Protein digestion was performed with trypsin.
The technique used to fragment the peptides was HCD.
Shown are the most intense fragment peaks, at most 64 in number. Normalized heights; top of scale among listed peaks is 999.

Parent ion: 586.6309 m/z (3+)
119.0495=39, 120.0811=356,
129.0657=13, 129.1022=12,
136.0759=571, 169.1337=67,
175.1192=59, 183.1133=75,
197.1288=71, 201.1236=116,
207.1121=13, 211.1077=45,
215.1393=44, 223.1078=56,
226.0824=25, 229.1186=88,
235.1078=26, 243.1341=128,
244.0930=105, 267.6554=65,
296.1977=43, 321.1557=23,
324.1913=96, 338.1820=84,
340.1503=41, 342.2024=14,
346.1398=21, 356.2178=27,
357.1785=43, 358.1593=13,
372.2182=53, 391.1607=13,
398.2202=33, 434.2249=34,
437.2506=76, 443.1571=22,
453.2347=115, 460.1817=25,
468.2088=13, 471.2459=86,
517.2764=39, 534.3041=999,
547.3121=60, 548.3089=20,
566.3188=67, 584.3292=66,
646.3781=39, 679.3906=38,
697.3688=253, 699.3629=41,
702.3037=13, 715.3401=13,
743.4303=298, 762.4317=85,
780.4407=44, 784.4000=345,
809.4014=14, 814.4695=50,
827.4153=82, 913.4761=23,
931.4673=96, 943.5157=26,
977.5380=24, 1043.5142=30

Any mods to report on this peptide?
No reportable modification.

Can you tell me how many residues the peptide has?
14 amino acid residues.

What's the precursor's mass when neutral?
The expression (m/z − 1.00728) × 3 evaluates to 1756.871 Da.

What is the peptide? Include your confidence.
EVIEIDQFSYPVYR (0.99)

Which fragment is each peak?
- y1 +R, 175.12
- y2 +Y, 338.18
- y3 +V, 437.25
- y4 +P, 534.30
- y4(2+), 267.66
- y5 +Y, 697.37
- y6 +S, 784.40
- y7 +F, 931.47
- b2 +EV, 229.12
- b3 +I, 342.20
- b4 +E, 471.25
- b5 +I, 584.33
- b6 +D, 699.36
- b7 +Q, 827.42
- y2-17, 321.16
- y4-17, 517.28
- b2-18, 211.11
- b3-18, 324.19
- b4-18, 453.23
- b5-18, 566.32
- b7-18, 809.40
- b9-18, 1043.51
- a2, 201.12
- int PV-28, 169.13
- int PV, 197.13
- int FS-28, 207.11
- int IE-28, 215.14
- int FS, 235.11
- int IE, 243.13
- int DQ, 244.09
- int EID-18, 340.15
- int IEI, 356.22
- int IDQ, 357.18
- int EID, 358.16
- int DQF, 391.16
- immonium F, 120.08
- immonium Y, 136.08

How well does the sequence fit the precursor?
Computed m/z 586.6297, giving +2.1 ppm error.

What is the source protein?
RCC1 and BTB domain-containing protein 1 (RCBTB1, Q8NDN9), residues 409 to 422.

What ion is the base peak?
It is y4 at m/z 534.3041: the last 4 residues (PVYR), charge 1+.

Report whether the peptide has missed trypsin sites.
Missed sites: 0.